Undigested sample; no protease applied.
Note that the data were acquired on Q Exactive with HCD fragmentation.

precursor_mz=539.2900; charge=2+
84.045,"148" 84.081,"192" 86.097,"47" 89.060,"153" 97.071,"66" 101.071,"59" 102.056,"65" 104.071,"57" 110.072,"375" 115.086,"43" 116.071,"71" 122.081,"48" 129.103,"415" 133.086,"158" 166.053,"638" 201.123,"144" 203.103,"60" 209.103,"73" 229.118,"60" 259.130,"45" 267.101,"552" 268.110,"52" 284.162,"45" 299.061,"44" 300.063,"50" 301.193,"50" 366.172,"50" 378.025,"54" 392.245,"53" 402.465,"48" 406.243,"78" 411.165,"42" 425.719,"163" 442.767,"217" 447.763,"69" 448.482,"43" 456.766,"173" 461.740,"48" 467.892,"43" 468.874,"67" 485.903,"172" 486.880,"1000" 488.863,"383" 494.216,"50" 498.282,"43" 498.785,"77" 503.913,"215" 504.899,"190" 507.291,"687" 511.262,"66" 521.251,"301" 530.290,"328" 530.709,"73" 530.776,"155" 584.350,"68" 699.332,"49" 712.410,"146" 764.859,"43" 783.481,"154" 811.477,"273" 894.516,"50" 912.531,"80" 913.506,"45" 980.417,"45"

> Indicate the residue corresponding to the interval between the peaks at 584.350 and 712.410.
The separation is 128.060, consistent with glutamine (Q) at residue mass 128.059.

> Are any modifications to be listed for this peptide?
Affirmative: oxidation on M9.

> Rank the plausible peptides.
VERAKQVTM(ox) 0.99

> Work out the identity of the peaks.
166.053: y1+ | 267.101: y2+ | 366.172: y3+ | 229.118: b2+ | 584.350: b5+ | 712.410: b6+ | 811.477: b7+ | 406.243: b7++ | 912.531: b8+ | 456.766: b8++ | 203.103: y2-CH4SO+ | 894.516: b8-H2O+ | 447.763: b8-H2O++ | 201.123: a2+ | 783.481: a7+ | 507.291: precursor-CH4SO++ | 530.290: precursor-H2O++ | 530.776: precursor-NH3++ | 84.045: imm. E-H2O | 84.081: imm. K-NH3 | 101.071: imm. Q | 102.056: imm. E

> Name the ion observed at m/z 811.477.
mz=811.477; ion=b7+; description=the first 7 residues (VERAKQV), charge 1+

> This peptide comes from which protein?
Transducin-like enhancer protein 1 (TLE1, Q04724), residues 108 to 116 (other genes whose proteins hold it: 2).